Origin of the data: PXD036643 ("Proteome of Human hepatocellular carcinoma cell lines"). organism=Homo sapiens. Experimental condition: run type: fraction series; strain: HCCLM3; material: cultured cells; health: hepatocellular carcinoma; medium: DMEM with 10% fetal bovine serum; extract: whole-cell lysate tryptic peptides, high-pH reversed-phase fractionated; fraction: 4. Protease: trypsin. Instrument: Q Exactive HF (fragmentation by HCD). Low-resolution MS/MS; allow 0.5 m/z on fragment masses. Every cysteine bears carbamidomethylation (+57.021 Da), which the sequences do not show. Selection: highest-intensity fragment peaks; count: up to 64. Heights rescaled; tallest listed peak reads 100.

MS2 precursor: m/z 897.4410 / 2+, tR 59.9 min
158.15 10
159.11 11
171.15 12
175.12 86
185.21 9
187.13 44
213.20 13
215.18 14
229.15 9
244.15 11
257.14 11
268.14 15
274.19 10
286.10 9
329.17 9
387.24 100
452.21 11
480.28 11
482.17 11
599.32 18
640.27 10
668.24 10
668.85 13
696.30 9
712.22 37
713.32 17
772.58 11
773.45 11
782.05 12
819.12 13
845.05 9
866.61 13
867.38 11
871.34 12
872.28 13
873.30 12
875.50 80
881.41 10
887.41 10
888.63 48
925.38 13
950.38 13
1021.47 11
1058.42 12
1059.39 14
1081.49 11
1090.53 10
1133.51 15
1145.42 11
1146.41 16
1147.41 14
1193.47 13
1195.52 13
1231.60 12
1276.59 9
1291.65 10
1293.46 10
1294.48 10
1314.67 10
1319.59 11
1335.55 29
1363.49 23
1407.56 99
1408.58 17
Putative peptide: TLNEWSSQINPDLVR and a sodium ion in place of a proton (+21.982 Da), position not fixed by the fragments
P(correct): 90%
Could also be: none
Source protein: Glutamate--cysteine ligase regulatory subunit (GCLM, P48507) | Position in protein: 50-64 | Protein's organism: Homo sapiens
Ion assignments: 387.24 y3, 1407.56 b12, 175.12 y1, 888.63 precursor-18(2+), 187.13 a2, 599.32 y5, 1408.58 b12 isotope, 713.32 y6, 215.18 b2, 950.38 b8-18, 1195.52 b10, 1081.49 b9, 159.11 imm(W), 452.21 a4, 480.28 b4, 257.14 y2-17, 1314.67 y11, 274.19 y2, 329.17 b3, 696.30 y6-17